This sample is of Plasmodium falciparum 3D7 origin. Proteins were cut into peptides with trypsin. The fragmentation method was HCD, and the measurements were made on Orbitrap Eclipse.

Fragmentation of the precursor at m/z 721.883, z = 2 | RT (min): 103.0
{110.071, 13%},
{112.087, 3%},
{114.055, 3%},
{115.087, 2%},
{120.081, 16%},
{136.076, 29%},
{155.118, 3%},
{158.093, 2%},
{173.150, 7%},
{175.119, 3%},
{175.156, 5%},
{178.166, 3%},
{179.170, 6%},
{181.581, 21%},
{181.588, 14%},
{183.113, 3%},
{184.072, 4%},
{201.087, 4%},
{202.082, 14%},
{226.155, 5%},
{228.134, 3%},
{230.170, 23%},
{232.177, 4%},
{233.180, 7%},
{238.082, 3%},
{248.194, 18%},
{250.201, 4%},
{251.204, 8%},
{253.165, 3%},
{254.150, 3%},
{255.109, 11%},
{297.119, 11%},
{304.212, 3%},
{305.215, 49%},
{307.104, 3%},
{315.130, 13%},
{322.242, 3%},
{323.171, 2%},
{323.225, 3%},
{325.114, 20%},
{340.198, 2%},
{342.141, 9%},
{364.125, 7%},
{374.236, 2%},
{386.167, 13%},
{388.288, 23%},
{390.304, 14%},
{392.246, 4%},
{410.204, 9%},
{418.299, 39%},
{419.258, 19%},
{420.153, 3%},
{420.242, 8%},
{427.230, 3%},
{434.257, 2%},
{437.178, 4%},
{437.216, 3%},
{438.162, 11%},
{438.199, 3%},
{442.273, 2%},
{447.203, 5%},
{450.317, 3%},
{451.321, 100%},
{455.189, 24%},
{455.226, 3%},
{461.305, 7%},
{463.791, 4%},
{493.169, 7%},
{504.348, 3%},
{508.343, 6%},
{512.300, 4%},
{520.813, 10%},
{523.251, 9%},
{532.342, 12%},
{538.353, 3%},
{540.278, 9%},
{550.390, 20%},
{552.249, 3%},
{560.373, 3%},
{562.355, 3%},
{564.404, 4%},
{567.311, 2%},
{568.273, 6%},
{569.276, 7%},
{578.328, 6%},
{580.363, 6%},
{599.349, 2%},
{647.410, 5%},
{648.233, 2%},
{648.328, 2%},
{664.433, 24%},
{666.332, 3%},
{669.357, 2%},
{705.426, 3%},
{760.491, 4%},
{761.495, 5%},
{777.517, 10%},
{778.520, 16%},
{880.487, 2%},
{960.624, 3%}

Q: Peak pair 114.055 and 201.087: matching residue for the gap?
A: A residue mass of 87.032, that of serine (S), matches the observed gap of 87.032.

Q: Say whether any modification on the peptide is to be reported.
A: Yes, it has acetylation on the N-terminus, phosphorylation on S5 and a TMTpro tag on K10.

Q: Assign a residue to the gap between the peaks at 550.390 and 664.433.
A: Between the peaks lies a gap of 114.043, matching asparagine (N), for which the residue mass is 114.043.

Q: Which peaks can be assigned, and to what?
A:
mz,ion
451.321,y1
550.390,y2
664.433,y3
777.517,y4
114.055,b1
201.087,b2
315.130,b3
386.167,b4
647.410,y3-NH3
760.491,y4-NH3
297.119,b3-H2O
455.189,b5-H3PO4
568.273,b6-H3PO4
305.215,tag ion

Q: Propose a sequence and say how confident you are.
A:
  (ac)-ASNAS(ph)LLNVK(tmtpro), secure, 99%